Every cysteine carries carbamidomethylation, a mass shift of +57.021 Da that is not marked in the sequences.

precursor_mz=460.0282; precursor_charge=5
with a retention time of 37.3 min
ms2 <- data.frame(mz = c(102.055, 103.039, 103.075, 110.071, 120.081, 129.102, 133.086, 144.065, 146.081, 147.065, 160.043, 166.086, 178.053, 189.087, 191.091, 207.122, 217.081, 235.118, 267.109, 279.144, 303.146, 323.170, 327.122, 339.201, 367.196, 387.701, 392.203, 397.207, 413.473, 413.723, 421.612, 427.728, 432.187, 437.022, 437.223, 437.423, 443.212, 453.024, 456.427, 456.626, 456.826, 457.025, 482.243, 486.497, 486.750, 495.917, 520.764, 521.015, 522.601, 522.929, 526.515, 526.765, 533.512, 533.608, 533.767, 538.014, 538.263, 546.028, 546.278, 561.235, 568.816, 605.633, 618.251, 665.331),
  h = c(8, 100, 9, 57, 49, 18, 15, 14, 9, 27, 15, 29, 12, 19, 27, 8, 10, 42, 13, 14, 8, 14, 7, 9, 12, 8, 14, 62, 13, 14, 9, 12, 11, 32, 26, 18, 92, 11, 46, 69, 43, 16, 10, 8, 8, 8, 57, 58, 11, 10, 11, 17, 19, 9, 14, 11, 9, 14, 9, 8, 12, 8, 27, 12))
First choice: DTHKSEIAHRFKDLGEEHF
Certainty: 0.99
Lower-ranked matches: nothing close
PTMs: none
Formula: C101H150N30O32
Monoisotopic mass: 2295.1032 Da
Matched intensity: 38%
Bond coverage: 11 of 18
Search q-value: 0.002
Protein match: Albumin (ALB, P02769)
Location: 25-43
Order not fixed by the main ion series: H3-K4, S5-E6, A8-D13
Peak labels: 102.055 -> immonium E; 110.071 -> immonium H; 120.081 -> immonium F; 166.086 -> y1; 189.087 -> a2; 217.081 -> b2; 303.146 -> y2; 432.187 -> y3; 437.022 -> y18(5+); 437.223 -> y18(5+)+i; 437.423 -> y18(5+)+2i; 456.427 -> prec-H2O(5+); 456.626 -> prec-NH3(5+); 456.826 -> prec-NH3(5+)+i; 457.025 -> prec-NH3(5+)+2i; 482.243 -> b4; 495.917 -> y12(3+); 522.601 -> b13(3+); 533.608 -> y13(3+); 561.235 -> y4; 605.633 -> y15(3+); 618.251 -> y5; 665.331 -> b17(3+)

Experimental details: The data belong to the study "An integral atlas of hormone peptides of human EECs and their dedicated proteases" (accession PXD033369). The sample analysed here came from Homo sapiens. Experimental condition: genotype: CPE knockout. Digestion enzyme: none used. Mass spectrometer used: Orbitrap Exploris 480.